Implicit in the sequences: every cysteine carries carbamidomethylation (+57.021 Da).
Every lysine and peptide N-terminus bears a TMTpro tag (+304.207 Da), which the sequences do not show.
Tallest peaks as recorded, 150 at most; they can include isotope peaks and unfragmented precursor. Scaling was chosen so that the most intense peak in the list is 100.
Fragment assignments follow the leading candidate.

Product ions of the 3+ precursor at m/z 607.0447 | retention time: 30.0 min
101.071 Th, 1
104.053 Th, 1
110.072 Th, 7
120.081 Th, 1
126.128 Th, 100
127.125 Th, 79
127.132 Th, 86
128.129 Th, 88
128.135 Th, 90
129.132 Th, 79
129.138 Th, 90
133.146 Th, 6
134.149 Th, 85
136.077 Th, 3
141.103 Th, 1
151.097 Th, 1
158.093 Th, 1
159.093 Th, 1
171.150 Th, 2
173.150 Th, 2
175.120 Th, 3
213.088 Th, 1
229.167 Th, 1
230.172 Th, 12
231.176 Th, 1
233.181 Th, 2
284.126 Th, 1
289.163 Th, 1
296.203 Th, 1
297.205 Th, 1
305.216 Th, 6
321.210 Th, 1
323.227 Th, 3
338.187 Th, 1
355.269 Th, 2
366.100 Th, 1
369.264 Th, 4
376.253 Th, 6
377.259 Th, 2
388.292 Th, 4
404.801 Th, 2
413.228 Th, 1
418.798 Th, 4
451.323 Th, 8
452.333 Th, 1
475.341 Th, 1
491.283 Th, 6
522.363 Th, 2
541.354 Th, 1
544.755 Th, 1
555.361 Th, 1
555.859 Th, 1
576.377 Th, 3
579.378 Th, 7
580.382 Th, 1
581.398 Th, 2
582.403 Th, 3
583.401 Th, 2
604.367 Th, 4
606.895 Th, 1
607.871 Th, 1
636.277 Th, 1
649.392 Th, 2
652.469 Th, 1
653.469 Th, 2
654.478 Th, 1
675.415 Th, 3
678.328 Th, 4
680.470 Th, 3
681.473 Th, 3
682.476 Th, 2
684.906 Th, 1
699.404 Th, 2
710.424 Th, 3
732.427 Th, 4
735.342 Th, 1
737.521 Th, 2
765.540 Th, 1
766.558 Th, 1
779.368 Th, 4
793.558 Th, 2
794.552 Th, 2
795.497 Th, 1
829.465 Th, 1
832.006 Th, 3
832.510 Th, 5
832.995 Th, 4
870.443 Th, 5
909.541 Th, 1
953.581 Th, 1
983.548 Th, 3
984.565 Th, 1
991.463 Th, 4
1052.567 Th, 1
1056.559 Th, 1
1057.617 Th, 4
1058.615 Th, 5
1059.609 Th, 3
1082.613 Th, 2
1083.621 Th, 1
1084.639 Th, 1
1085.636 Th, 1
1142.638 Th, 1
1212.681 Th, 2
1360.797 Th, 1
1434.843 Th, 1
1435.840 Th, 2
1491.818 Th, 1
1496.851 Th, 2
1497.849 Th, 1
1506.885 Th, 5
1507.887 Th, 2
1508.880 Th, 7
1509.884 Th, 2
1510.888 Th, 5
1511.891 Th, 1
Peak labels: 451.323 y1+ +K, 522.363 y2+ +A, 579.378 y3+ +G, 710.424 y4+ +M, 870.443 y5+ +C, 983.548 y6+ +I, 1082.613 y7+ +V, 737.521 b1+ +K, 369.264 b1++, 418.798 b2++ +V, 475.341 b3++ +I, 555.361 b4++ +C, 649.392 b6++ +MG, 684.906 b7++ +A, 104.053 imm M, 305.216 tag ion, 126.128 reporter, 127.125 reporter, 127.132 reporter, 128.129 reporter, 128.135 reporter, 129.132 reporter, 129.138 reporter, 133.146 reporter, 134.149 reporter, 555.859 b4++ 13C, 580.382 y3+ 13C, 1083.621 y7+ 13C
Best candidate: KVICMGAK
Conf.: secure, 99%
Chemical formula: C62[13C]21H146N14[15N]6O19S2; Calculated monoisotopic mass: 1818.1041 Da; Mass error: +4.5 ppm; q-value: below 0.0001; Source protein: Gamma-glutamylcyclotransferase (Ggct, Q9D7X8); Measured neutral mass: 1818.112 Da; Order not fixed by the main ion series: none

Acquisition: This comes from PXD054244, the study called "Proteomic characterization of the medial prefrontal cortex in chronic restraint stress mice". Taxonomy: Mus musculus. The sample: material: medial prefrontal cortex. Enzymatic digestion was performed using trypsin. Note that the instrument was Orbitrap Fusion Lumos.